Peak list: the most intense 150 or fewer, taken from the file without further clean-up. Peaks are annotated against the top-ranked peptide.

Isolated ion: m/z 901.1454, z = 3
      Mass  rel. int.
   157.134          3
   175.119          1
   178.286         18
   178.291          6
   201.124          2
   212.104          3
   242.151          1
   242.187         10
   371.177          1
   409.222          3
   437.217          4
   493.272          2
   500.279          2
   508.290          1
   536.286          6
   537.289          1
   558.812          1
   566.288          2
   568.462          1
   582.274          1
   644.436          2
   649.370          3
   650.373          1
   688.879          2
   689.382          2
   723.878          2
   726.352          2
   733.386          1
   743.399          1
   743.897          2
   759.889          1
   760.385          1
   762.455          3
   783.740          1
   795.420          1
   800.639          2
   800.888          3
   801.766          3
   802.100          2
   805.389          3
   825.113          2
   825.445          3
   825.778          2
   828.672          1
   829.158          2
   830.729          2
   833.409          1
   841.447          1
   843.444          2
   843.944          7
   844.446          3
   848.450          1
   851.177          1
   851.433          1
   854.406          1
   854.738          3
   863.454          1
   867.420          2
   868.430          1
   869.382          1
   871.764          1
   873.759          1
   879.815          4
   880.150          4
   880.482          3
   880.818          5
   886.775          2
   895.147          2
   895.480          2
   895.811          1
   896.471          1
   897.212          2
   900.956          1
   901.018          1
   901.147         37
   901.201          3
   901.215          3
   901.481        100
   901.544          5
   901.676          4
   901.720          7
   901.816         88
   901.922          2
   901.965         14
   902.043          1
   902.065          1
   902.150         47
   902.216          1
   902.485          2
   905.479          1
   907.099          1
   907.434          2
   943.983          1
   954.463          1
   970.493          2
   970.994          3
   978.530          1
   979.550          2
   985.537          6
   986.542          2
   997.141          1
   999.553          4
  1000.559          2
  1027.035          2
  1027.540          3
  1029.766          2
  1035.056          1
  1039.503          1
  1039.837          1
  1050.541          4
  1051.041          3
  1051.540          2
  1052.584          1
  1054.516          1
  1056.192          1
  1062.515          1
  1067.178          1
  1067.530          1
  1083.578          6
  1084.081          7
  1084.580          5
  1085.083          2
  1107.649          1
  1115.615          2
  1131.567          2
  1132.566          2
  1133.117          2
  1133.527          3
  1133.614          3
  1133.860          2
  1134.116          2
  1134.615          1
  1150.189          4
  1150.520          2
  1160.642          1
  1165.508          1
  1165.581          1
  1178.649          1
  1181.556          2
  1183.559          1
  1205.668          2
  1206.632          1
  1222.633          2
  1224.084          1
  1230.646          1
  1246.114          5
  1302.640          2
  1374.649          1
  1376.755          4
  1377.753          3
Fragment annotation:
644.436 y6
979.550 y9 +YGD
1107.649 y10 +K
1376.755 y13 +PGD
688.879 y13++
970.493 y18++
1027.035 y19++ +I
1083.578 y20++ +L
1133.117 y21++ +V
825.113 y23+++ +AH
863.454 y24+++ +D
437.217 b4
536.286 b5 +V
649.370 b6 +L
762.455 b7 +I
978.530 b9 +TD
1178.649 b11 +LS
242.187 y2-H2O
1160.642 b11-H2O
201.124 a2
409.222 a4
508.290 a5
879.815 precursor-CH4SO+++
895.147 precursor-H2O+++
901.147 precursor+++
537.289 b5 isotope
650.373 b6 isotope
689.382 y13++ isotope
825.445 y23+++ isotope
825.778 y23+++ 2nd isotope
880.150 precursor-CH4SO+++ isotope
880.482 precursor-CH4SO+++ 2nd isotope
880.818 precursor-CH4SO+++ 3rd isotope
895.480 precursor-H2O+++ isotope
895.811 precursor-H2O+++ 2nd isotope
901.481 precursor+++ isotope
970.994 y18++ isotope
1027.540 y19++ isotope
1084.081 y20++ isotope
1084.580 y20++ 2nd isotope
1085.083 y20++ 3rd isotope
1133.614 y21++ isotope
1134.116 y21++ 2nd isotope
1134.615 y21++ 3rd isotope
1377.753 y13 isotope
Candidates:
1. LDAHVLITDLSM[+15.9949]PGDKYGDGITLIK | 90%
Mods: oxidation on M12
Precursor mass error: +3.7 ppm
Explained intensity: 41%
Backbone bonds with an ion: 12 of 24
Precursor neutral mass: 2700.414 Da
Residues the ladder does not order: A3-H4, T8-D9, L10-S11, P13-D15, Y17-D19, G20-K25

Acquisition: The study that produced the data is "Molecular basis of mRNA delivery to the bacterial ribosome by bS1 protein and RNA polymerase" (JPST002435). The sample under study is from Escherichia coli. Recorded for this sample: fraction: peptide SEC fraction 6. Enzymatic digestion was performed using trypsin. Acquisition: HCD on Orbitrap Fusion Lumos.